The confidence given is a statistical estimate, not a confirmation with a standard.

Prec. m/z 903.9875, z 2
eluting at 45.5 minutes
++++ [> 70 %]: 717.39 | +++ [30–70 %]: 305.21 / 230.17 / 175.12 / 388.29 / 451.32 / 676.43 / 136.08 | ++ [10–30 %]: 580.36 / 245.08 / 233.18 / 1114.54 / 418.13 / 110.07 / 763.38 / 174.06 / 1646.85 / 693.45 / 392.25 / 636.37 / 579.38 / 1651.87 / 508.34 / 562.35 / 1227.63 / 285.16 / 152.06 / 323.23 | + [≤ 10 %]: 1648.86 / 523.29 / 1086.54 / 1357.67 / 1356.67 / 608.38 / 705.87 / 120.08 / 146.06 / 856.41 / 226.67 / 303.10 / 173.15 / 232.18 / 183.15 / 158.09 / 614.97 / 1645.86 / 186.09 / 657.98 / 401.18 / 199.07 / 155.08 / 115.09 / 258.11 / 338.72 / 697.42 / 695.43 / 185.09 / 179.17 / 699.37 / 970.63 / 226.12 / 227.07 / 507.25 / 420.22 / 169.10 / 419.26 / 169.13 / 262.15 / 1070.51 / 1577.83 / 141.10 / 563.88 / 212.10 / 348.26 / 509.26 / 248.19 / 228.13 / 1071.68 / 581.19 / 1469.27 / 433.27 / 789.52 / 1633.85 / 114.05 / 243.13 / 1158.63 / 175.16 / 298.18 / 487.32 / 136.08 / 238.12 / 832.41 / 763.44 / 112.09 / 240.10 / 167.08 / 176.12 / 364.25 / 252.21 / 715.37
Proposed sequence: (ac)-MEDYTK(tmtpro)IEK(tmtpro)
Assignment confidence: 99%
Close rivals: none found
Modified residues: acetylation on the N-terminus, a TMTpro tag on K6 and a TMTpro tag on K9 | Calculated mass: 1805.9730 Da | Error: -7.0 ppm | Share of listed intensity explained: 28% | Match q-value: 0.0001 | Protein: Cyclin-dependent kinase 1 (CDK1, P06493)
Peak annotations: cleaved tag = 305.21; y1 = 451.32; immonium Y = 136.08; y2 = 580.36; b6 = 1114.54; b3 = 418.13; b1 = 174.06; y3 = 693.45; y2-H2O = 562.35; b7 = 1227.63; a6 = 1086.54; b8 iso1 = 1357.67; b8 = 1356.67; a1 = 146.06; b2 = 303.10; int YTK(tmtpro) = 697.42; y6++ = 695.43; b4 = 581.19

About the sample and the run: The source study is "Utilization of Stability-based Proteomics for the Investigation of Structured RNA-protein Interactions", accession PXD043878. The sample analysed here came from Homo sapiens. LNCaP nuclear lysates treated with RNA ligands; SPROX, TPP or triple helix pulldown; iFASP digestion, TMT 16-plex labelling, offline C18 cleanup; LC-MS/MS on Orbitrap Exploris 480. Recorded for this sample: strain: LNCaP; material: nuclear lysate. The proteins were cleaved with trypsin. Acquired on Orbitrap Exploris 480 with HCD.